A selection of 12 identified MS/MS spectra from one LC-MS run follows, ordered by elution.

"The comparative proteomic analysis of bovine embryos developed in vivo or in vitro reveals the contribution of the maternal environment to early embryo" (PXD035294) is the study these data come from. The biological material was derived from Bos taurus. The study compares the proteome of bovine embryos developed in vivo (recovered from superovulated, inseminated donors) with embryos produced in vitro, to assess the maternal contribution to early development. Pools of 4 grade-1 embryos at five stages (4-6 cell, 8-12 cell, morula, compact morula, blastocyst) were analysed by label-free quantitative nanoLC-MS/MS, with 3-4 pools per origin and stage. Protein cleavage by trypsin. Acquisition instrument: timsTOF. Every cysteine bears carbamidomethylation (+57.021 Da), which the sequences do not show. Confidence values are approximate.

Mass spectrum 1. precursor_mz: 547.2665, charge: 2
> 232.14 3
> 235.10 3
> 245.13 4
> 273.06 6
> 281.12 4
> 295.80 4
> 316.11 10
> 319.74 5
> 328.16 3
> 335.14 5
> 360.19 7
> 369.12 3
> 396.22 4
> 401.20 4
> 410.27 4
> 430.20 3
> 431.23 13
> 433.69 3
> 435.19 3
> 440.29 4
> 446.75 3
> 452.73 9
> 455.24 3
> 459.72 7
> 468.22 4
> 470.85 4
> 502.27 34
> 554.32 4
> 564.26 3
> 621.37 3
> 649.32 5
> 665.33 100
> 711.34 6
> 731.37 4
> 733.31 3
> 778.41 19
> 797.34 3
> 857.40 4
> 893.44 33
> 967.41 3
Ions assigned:
- y6, 665.33
- y5, 502.27
- y8, 893.44
- y7, 778.41
- y4, 431.23
- b3, 316.11
- y3, 360.19
- internal YA, 235.10
- y2, 232.14
- internal AAQG, 328.16
Putative IDs:
1. AEDIYAAQGR (0.99)

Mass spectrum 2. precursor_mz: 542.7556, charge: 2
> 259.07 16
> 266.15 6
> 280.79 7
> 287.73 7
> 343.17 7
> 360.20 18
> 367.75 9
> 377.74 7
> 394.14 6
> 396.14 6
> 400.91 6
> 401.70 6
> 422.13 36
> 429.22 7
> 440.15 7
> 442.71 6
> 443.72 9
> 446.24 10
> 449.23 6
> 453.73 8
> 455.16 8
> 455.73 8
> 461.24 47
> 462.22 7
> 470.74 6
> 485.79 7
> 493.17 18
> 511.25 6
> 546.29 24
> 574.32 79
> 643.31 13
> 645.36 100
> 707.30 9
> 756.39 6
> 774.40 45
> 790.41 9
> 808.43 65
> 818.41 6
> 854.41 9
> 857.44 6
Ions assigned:
- y6, 645.36
- y5, 574.32
- y7, 808.43
- y4, 461.24
- b3-H2O, 422.13
- y3, 360.20
- b4-H2O, 493.17
- b2-H2O, 259.07
- b6-H2O, 707.30
- y7-H2O, 790.41
- b3, 440.15
- y3-NH3, 343.17
- internal YALT, 449.23
Putative IDs:
1. EM[+15.9949]YALTQGR (0.99)

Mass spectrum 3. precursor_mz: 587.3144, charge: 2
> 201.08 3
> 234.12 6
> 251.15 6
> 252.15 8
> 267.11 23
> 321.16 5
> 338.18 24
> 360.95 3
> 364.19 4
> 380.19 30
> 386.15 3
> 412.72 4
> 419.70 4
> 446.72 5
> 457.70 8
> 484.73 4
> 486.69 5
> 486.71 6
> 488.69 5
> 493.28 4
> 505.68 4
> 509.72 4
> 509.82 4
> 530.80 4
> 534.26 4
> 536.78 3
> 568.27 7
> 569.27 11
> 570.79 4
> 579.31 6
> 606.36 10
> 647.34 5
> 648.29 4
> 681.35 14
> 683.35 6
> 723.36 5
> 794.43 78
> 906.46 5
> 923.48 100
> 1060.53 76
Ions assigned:
- y7, 923.48
- y6, 794.43
- y8, 1060.53
- b3, 380.19
- y2, 338.18
- y5, 681.35
- b5, 606.36
- y4, 568.27
- b2, 251.15
- y2-NH3, 321.16
- y7-NH3, 906.46
- b4, 493.28
Putative IDs:
1. LHELLTEYR (0.99)

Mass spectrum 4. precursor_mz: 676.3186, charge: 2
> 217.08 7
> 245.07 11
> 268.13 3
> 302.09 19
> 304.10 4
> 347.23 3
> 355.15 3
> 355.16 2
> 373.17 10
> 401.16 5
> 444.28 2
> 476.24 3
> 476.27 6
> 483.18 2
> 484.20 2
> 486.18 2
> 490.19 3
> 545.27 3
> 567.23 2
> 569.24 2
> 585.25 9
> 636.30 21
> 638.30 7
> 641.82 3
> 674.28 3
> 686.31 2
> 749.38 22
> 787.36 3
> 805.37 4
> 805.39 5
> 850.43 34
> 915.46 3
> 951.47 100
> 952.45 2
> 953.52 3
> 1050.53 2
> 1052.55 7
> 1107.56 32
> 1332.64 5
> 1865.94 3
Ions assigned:
- y8, 951.47
- y7, 850.43
- y10, 1107.56
- y6, 749.38
- y5, 636.30
- b3, 302.09
- b2, 245.07
- a4, 373.17
- b6-H2O, 585.25
- a2, 217.08
- y4, 476.27
- b4, 401.16
- y3, 347.23
- y10-H2O^2, 545.27
- internal LCES, 490.19
- y8^2, 476.24
- b5-H2O, 484.20
- y9, 1050.53
Putative IDs:
1. DEGVTTLCESLK (0.99)

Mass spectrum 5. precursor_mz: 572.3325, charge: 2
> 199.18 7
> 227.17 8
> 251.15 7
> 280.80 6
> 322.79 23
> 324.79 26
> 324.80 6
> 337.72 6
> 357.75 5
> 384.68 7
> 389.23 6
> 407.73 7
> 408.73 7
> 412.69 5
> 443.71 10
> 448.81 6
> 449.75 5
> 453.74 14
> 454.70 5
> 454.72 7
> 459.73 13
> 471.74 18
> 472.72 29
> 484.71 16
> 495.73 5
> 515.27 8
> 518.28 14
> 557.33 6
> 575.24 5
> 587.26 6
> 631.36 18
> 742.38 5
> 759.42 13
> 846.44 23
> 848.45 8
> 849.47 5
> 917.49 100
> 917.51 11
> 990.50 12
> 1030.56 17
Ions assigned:
- y8, 917.49
- y7, 846.44
- y5, 631.36
- y9, 1030.56
- y4, 518.28
- y6, 759.42
- b2, 227.17
- a2, 199.18
- y3, 389.23
- y6-NH3, 742.38
Putative IDs:
1. LLASQLEEIK (0.99)

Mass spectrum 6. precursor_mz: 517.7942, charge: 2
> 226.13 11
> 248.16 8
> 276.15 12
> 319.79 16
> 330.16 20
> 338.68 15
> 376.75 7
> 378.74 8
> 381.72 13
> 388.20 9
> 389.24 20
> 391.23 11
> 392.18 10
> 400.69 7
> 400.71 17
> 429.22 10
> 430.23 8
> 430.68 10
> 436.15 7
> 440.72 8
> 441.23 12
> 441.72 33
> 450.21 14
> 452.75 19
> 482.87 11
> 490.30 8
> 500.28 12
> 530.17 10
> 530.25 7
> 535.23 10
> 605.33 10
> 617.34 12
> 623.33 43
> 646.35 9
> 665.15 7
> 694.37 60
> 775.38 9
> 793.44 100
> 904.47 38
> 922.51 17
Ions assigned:
- y7, 793.44
- y6, 694.37
- y5, 623.33
- y8-NH3, 904.47
- internal SLE, 330.16
- y3, 389.24
- y8-NH3^2, 452.75
- y6-H2O^2, 338.68
- y2, 276.15
- y5-H2O, 605.33
- b6, 646.35
Putative IDs:
1. LQVAFSLEK (0.99)

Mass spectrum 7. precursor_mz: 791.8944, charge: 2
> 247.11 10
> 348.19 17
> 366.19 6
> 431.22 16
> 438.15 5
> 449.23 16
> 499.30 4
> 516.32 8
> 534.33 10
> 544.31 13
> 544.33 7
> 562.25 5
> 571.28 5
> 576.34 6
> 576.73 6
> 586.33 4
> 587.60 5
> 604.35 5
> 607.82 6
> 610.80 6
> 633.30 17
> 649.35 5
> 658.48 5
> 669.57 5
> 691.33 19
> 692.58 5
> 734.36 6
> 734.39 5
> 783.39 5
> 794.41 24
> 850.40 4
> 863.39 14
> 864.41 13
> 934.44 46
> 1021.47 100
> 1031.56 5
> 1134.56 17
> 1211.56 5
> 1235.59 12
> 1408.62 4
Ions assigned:
- y9, 1021.47
- y8, 934.44
- y12-NH3^2, 691.33
- b3, 348.19
- y10, 1134.56
- y5, 633.30
- b4-H2O, 431.22
- b4, 449.23
- y7, 863.39
- b5-H2O, 544.31
- y11, 1235.59
- y6, 734.36
- b6, 649.35
- prec-NH3^2, 783.39
Putative IDs:
1. ALYTLSAETEELSR (0.90)

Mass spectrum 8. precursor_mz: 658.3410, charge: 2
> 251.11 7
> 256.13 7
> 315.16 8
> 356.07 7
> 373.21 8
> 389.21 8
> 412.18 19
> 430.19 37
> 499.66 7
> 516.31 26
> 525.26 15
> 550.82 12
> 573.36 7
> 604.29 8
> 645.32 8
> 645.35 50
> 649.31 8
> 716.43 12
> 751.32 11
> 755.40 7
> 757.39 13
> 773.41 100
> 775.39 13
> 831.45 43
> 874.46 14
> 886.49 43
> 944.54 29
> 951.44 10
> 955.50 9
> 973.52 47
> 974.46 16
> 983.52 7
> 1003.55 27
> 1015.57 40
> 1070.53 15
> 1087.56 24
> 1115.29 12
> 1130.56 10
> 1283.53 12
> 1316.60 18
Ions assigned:
- y6, 773.41
- y5, 645.35
- y8, 973.52
- y7, 886.49
- b4, 430.19
- y4, 516.31
- y9, 1087.56
- b4-H2O, 412.18
- b5-H2O, 525.26
- y9-NH3, 1070.53
- y8-H2O, 955.50
- a3, 315.16
- y6-H2O, 755.40
Putative IDs:
1. DINSLQEELVR (0.99)
Probably mixed in: TSIAIDTIINQK [z=2] - y3 389.21, y6 716.43, y7 831.45, y8 944.54, y9 1015.57

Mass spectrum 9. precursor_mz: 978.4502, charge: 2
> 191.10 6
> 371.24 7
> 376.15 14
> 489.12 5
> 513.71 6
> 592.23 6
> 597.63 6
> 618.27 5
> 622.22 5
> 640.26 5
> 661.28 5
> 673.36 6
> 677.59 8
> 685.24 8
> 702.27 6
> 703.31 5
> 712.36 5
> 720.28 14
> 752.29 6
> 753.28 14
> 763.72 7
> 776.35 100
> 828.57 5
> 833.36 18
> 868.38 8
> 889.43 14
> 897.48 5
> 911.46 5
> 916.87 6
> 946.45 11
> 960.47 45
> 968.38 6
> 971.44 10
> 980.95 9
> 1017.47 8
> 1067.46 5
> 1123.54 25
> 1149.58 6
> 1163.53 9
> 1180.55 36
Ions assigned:
- y6, 776.35
- y8, 960.47
- b10, 1180.55
- y9, 1123.54
- b7, 833.36
- y7, 889.43
- b6, 720.28
- b3, 376.15
- prec-CH4SO^2, 946.45
- b10-NH3, 1163.53
- y3-CH4SO, 371.24
- b6-H2O, 702.27
- b5, 592.23
- y5-H2O, 661.28
- b9, 1067.46
- y6-CH4SO, 712.36
Putative IDs:
1. VEM[+15.9949]ESQIYAIPEDIM[+15.9949]R (0.90)

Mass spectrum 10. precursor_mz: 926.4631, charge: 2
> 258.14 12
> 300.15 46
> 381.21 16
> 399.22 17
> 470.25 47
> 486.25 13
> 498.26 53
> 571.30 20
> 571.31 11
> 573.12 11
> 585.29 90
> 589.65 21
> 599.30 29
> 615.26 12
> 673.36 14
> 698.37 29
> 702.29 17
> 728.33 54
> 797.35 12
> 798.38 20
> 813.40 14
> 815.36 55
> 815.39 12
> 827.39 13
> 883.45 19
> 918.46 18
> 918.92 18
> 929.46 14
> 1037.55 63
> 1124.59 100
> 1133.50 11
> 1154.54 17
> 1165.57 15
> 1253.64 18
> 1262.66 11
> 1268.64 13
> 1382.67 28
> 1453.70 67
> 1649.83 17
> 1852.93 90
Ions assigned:
- y10, 1124.59
- y5, 585.29
- y13, 1453.70
- y9, 1037.55
- b8, 815.36
- b7, 728.33
- y4, 498.26
- b5, 470.25
- b3, 300.15
- b6, 599.30
- y6, 698.37
- y12, 1382.67
- a6, 571.30
- y11, 1253.64
- b11, 1154.54
- b4, 399.22
- b4-H2O, 381.21
- b8-H2O, 797.35
Putative IDs:
1. ADLVAEESPELLSPEPR (0.99)

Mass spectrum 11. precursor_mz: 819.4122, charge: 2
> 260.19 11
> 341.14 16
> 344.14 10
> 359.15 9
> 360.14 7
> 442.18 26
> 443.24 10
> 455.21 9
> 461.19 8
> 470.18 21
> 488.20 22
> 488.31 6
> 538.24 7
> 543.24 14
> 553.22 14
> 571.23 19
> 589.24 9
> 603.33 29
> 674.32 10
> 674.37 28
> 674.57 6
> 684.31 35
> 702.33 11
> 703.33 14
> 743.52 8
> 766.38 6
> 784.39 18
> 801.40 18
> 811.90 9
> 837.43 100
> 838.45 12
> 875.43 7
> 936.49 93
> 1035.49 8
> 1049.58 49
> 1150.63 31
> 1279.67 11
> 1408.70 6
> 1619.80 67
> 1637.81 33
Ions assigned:
- y7, 837.43
- y8, 936.49
- y9, 1049.58
- b7-H2O, 684.31
- prec, 1637.81
- y10, 1150.63
- y5, 603.33
- y6, 674.37
- b5, 488.20
- b5-H2O, 470.18
- b6-H2O, 571.23
- b8, 801.40
- b4-H2O, 341.14
- y11, 1279.67
- b7, 702.33
- internal DID, 344.14
- b4, 359.15
- b6, 589.24
- internal TEET, 461.19
- b10, 1035.49
- internal TEE, 360.14
- y12, 1408.70
- y4, 488.31
Putative IDs:
1. AGTEETIVYADIDLK (0.99)

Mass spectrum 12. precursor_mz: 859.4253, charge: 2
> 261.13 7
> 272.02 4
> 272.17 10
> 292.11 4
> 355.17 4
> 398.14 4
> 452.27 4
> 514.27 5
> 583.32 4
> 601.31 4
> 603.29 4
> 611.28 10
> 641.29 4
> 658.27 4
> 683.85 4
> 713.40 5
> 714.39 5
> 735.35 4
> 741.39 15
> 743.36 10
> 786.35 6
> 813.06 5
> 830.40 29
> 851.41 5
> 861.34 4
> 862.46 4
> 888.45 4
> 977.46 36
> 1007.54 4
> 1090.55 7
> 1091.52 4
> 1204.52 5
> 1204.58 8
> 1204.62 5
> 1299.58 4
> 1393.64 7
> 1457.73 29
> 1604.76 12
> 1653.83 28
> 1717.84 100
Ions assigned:
- prec, 1717.84
- y8, 977.46
- y7, 830.40
- y13, 1457.73
- b7, 741.39
- y14, 1604.76
- y6, 743.36
- b6-NH3, 611.28
- y2, 272.17
- y10, 1204.58
- y9, 1090.55
- b2, 261.13
- b5, 514.27
- b8, 888.45
Putative IDs:
1. LM[+15.9949]GPVNLFSDENIPR (0.99)